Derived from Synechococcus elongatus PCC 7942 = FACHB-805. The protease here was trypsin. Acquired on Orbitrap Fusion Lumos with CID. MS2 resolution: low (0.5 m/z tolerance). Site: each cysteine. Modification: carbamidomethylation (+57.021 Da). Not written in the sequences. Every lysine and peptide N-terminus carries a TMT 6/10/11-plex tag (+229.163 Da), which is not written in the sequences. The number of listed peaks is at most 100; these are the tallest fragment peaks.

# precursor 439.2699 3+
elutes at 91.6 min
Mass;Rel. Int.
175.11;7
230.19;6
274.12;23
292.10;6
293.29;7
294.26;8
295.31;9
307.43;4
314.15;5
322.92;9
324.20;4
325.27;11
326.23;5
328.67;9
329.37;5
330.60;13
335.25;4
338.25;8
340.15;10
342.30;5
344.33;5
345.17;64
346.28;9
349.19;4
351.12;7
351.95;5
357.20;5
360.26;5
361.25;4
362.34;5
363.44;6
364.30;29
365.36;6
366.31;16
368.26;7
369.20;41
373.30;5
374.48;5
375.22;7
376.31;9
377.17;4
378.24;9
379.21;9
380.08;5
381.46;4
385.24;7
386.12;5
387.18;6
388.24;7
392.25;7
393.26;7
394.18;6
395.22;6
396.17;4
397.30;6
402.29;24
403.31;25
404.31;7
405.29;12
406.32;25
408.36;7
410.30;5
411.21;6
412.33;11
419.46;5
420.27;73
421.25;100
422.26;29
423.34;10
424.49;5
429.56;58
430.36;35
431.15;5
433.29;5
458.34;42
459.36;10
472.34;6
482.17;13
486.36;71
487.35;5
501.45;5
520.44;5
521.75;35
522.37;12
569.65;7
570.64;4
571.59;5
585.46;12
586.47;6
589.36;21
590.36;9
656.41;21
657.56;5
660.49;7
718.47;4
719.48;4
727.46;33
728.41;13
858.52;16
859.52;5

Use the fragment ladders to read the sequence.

The precursor at m/z 439.2699, charge 3+, has a neutral mass of 1314.788 Da.

We read the y series from the C-terminus, starting from water plus a proton (19.018):
y1 175.11: +156.09 = R
y2 274.12: +99.01 = V
y3 345.17: +71.05 = A
y4 458.34: +113.17 = L/I
y5 589.36: +131.02 = M
y6 660.49: +71.13 = A
Step from the last y ion to MH+: 655.31 = an unresolved gap

b ions read from the N-terminal end; the starting point is a proton (1.007):
b2 472.34: +471.33 = a gap (could be E + L/I, or N + Q, after taking off the terminal +229.16, in either order)
b3 585.46: +113.12 = L/I
b4 656.41: +70.95 = A
b5 727.46: +71.05 = A
b6 858.52: +131.06 = M

Putting the steps together: [471.33]LAAMLAVR. This is not a full sequence. Mass does not tell L from I, so L stands for either.

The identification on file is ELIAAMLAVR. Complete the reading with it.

(tmt)-EL weighs 471.290, for the gap of 471.33.
The whole peptide comes to 1314.790 Da, against 1314.788 measured.

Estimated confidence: 99%
Interpreted peaks: {"175.11": "y1+", "274.12": "y2+", "295.31": "y5++", "330.60": "y6++", "345.17": "y3+", "364.30": "b5++", "366.31": "y7++", "429.56": "b6++", "458.34": "y4+", "459.36": "y4+ iso1", "472.34": "b2+", "486.36": "b7++", "521.75": "b8++", "585.46": "b3+", "586.47": "b3+ iso1", "589.36": "y5+", "590.36": "y5+ iso1", "656.41": "b4+", "657.56": "b4+ iso1", "660.49": "y6+", "727.46": "b5+", "728.41": "b5+ iso1", "858.52": "b6+", "859.52": "b6+ iso1"}